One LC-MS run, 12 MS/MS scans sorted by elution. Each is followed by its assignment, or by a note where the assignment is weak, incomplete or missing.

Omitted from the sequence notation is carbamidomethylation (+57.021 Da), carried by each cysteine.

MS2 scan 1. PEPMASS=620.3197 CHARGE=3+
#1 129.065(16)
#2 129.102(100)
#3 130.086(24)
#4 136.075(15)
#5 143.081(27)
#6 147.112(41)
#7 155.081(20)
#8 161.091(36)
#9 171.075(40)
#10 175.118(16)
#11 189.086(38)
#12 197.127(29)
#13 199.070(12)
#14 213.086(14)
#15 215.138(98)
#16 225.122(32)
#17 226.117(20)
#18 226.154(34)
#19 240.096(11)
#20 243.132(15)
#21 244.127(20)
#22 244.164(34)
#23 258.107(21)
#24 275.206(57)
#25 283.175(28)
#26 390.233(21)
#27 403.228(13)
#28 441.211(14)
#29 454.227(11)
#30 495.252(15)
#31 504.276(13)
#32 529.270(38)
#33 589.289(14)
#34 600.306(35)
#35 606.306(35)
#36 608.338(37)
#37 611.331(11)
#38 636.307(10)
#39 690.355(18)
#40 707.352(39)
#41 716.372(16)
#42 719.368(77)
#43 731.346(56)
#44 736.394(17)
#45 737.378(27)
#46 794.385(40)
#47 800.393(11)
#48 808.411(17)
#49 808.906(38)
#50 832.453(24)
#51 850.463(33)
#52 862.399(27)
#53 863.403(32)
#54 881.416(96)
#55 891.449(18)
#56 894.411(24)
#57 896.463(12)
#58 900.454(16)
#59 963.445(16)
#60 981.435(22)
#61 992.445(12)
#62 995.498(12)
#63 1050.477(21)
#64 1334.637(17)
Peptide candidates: unidentified

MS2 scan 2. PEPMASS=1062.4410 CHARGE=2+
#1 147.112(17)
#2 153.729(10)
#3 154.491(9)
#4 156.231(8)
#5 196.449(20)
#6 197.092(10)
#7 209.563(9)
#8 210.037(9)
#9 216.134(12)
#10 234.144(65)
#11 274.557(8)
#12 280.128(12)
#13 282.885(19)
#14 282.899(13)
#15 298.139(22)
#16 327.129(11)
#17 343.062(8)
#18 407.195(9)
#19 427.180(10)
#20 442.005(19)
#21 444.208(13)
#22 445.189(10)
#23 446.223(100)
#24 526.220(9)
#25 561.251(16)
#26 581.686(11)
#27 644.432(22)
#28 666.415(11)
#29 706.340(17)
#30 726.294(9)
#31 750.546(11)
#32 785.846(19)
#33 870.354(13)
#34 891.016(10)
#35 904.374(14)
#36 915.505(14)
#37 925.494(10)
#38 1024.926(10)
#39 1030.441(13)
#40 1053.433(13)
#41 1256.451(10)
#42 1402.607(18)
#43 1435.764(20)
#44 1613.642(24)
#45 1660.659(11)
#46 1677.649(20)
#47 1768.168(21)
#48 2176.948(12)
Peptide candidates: unidentified

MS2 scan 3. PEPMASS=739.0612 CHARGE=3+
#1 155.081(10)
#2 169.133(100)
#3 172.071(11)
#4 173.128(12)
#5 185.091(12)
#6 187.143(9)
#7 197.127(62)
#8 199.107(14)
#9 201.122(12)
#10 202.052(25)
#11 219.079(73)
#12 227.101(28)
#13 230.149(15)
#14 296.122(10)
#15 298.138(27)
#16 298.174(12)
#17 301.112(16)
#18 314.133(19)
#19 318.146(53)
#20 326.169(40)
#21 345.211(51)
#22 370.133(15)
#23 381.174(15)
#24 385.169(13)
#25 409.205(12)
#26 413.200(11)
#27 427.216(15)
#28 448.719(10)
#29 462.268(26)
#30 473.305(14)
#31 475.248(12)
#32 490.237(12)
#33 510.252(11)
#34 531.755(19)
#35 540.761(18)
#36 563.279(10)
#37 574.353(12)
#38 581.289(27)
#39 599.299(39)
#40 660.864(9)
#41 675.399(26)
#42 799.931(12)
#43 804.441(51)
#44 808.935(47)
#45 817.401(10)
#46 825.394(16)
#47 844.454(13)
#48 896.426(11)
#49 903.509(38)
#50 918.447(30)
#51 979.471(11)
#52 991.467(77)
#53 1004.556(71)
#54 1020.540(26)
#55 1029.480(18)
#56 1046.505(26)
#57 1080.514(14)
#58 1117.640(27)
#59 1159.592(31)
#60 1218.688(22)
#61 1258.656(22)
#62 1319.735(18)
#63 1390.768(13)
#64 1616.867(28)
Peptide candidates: unidentified

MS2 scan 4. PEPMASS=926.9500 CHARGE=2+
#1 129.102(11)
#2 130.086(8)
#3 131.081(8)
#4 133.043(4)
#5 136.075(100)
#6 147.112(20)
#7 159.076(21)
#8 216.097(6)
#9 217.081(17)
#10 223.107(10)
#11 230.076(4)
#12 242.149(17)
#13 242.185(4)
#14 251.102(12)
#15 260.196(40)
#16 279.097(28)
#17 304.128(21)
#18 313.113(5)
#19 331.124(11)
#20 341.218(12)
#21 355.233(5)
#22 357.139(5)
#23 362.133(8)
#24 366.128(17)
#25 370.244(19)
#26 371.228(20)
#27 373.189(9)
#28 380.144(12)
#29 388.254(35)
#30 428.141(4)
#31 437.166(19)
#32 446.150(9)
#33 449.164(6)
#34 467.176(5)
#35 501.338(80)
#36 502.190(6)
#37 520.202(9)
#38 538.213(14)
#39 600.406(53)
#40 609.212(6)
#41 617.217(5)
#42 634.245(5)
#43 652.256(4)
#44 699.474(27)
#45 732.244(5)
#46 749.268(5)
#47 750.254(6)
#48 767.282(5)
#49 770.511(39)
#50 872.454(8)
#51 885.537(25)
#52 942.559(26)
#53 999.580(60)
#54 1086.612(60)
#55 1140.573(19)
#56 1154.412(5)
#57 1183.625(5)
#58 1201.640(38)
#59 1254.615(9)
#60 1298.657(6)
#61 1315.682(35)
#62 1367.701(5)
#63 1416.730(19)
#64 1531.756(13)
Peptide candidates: no reliable match

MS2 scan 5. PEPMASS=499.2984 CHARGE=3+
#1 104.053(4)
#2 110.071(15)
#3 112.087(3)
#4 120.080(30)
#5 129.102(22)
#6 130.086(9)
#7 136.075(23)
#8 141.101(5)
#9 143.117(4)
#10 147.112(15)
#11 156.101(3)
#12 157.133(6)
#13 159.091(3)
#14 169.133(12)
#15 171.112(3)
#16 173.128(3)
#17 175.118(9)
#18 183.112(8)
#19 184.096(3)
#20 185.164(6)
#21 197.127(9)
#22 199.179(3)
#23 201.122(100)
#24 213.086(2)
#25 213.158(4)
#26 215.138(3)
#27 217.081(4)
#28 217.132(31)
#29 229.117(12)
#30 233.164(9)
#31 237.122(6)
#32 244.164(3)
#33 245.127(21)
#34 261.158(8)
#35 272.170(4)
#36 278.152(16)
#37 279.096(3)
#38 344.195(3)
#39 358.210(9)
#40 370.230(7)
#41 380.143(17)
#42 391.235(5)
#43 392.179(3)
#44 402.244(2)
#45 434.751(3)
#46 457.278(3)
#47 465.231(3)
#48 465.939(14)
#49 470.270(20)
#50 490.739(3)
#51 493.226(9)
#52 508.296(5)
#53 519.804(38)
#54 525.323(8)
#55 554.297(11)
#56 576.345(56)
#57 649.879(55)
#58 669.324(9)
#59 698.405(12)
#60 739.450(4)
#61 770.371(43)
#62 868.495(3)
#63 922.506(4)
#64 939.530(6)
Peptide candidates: unassigned

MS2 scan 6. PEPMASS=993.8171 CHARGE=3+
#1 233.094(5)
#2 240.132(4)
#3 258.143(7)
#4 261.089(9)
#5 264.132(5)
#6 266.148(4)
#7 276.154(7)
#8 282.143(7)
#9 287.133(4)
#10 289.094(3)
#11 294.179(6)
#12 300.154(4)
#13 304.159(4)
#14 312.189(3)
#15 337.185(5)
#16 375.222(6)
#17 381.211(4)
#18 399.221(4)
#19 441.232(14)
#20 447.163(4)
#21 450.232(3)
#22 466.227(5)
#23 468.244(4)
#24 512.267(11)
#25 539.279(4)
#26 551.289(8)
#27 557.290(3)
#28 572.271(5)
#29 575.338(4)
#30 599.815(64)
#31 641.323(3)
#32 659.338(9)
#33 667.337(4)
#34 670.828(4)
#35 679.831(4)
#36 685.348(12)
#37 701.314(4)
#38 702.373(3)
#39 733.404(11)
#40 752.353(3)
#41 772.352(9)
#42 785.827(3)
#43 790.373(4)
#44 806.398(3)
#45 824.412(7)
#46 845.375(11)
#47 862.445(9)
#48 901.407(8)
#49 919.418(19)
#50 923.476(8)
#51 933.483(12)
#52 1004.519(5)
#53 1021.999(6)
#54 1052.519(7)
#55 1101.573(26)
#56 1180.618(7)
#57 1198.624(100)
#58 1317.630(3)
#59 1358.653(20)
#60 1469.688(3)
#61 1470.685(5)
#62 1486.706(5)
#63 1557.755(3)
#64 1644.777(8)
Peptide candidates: unidentified

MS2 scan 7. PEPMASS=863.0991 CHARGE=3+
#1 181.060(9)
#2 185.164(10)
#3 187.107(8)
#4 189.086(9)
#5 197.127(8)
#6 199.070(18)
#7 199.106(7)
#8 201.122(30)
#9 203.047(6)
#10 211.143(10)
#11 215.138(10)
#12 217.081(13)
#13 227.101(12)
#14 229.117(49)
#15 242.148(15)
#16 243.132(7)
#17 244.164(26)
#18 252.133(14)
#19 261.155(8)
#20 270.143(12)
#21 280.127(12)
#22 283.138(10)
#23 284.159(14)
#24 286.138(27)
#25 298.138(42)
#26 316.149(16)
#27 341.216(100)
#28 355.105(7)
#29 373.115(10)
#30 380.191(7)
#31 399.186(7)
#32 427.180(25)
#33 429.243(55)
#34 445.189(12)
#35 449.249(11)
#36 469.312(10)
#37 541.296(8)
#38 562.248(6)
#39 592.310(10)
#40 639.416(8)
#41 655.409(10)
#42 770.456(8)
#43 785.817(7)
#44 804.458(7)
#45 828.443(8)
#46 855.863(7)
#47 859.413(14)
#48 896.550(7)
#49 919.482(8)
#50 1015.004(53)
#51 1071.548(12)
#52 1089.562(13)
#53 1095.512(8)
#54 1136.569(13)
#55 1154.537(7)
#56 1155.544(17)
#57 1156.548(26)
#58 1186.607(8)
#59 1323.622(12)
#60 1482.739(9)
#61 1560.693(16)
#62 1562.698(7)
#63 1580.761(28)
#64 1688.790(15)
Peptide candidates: no confident match

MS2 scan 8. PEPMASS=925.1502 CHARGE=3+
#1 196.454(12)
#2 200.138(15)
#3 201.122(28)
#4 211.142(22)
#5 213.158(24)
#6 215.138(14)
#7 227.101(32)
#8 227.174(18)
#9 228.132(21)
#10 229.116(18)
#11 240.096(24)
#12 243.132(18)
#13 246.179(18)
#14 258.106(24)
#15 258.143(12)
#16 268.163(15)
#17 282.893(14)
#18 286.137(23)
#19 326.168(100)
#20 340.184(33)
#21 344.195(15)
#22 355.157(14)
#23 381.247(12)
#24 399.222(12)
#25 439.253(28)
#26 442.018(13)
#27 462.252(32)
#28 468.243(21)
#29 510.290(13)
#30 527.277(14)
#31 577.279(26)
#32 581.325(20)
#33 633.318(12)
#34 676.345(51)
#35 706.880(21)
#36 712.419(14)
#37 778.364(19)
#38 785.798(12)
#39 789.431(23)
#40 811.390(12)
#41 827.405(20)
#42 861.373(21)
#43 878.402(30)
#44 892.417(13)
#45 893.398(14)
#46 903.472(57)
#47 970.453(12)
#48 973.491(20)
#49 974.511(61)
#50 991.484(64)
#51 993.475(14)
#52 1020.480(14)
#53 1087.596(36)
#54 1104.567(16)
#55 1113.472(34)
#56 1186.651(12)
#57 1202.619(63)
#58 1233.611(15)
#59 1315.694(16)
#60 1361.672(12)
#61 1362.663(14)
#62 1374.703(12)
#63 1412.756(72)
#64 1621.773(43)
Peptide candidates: unidentified

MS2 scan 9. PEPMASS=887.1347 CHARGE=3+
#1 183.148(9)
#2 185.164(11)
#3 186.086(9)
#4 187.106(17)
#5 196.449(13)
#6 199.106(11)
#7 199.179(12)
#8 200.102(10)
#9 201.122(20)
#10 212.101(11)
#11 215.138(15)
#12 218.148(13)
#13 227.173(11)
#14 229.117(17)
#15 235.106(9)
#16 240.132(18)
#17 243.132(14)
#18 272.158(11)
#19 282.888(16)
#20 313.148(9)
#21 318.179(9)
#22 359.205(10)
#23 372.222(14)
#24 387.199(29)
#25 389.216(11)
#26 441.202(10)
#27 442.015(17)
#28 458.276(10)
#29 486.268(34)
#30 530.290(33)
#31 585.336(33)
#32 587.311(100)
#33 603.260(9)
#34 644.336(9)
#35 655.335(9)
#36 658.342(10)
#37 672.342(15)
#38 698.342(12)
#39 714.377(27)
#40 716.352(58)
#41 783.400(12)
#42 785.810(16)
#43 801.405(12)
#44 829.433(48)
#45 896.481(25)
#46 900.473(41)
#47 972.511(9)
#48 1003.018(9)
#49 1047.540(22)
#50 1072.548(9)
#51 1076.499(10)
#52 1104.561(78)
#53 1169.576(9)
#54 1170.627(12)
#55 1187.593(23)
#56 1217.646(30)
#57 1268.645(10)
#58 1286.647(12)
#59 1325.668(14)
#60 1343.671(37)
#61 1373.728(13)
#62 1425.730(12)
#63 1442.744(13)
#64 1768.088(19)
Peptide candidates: not identified

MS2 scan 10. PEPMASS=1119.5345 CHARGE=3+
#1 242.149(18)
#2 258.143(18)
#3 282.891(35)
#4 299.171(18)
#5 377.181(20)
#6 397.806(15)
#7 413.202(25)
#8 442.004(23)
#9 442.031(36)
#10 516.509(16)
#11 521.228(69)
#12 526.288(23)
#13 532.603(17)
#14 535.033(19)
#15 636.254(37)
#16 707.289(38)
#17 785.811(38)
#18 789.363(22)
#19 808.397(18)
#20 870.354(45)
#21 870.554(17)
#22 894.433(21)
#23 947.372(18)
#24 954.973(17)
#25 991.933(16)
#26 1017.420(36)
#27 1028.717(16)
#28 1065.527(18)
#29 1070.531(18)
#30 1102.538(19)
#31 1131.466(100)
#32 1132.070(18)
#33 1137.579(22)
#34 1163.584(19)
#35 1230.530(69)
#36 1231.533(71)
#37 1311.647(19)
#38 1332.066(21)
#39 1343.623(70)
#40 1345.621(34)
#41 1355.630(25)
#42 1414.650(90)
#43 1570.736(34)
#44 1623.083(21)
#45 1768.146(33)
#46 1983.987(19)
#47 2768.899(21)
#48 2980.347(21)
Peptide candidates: no peptide assigned

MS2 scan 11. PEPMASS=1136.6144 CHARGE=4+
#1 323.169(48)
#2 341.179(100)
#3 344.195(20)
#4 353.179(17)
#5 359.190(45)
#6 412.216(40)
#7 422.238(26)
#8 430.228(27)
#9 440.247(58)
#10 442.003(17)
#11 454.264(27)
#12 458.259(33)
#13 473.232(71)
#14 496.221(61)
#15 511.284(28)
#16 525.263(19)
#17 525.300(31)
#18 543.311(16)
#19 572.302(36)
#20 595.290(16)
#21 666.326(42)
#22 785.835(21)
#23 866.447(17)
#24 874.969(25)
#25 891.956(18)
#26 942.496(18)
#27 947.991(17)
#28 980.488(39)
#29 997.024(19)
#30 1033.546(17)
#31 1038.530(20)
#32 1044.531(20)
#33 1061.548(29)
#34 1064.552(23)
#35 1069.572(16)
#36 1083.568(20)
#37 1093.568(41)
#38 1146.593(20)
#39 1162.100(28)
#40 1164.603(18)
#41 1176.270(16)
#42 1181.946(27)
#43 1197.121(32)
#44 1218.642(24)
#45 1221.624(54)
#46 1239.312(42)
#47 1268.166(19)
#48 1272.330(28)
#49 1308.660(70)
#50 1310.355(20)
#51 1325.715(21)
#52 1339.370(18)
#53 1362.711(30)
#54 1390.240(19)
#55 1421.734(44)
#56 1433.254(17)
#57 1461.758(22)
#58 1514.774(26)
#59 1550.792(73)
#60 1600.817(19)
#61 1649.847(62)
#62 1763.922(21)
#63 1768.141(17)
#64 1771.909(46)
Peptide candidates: unknown

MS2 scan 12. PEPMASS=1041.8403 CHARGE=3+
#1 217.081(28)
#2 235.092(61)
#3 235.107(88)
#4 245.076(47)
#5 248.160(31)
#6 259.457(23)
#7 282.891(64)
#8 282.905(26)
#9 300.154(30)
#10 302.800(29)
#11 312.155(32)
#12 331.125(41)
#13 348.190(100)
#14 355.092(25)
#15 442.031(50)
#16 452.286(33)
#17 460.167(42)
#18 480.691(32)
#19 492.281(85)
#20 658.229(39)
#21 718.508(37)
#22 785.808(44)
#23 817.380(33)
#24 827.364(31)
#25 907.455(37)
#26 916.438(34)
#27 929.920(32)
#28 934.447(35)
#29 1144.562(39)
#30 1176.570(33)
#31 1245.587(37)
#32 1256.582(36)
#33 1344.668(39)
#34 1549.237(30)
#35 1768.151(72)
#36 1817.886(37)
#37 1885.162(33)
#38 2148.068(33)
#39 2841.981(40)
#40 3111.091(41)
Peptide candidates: none found

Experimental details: Organism: Sparus aurata. The sample: material: skin mucus; treatment: hypoxia. Digestion enzyme: trypsin. Which instrument? Q Exactive.